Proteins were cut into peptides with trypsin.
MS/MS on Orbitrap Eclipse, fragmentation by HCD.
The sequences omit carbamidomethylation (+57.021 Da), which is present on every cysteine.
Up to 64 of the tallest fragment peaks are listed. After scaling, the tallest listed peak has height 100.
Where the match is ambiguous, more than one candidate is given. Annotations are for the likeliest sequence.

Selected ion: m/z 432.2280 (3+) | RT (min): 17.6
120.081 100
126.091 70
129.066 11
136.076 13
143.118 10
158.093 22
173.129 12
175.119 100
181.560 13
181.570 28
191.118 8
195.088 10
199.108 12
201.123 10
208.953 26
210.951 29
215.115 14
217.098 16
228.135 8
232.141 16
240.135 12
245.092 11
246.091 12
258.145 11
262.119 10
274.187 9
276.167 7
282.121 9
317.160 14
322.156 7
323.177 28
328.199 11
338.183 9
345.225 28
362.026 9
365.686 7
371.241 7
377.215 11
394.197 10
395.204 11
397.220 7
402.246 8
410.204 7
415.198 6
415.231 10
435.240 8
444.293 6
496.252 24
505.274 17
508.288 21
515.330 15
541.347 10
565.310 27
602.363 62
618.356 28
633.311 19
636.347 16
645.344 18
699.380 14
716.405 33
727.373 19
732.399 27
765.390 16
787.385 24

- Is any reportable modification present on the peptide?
  No modification to report.

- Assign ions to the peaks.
  175.119: y1
338.183: y2
496.252: y4
633.311: y5
317.160: y5++
365.686: y6++
787.385: y7
394.197: y7++
195.088: b2
282.121: b3
395.204: b4
508.288: b5
565.310: b6
158.093: y1-NH3
240.135: int GSL-H2O
258.145: int GSL
136.076: immonium Y

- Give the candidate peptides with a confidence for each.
  HGSLIGPHGTYR (99%)

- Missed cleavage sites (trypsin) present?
  None were missed.

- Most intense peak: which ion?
  mz=175.119; ion=y1; description=the last residue (R), charge 1+

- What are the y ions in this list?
  y1, y2, y4, y5, y6 and y7.

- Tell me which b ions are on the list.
  b2, b3, b4, b5 and b6.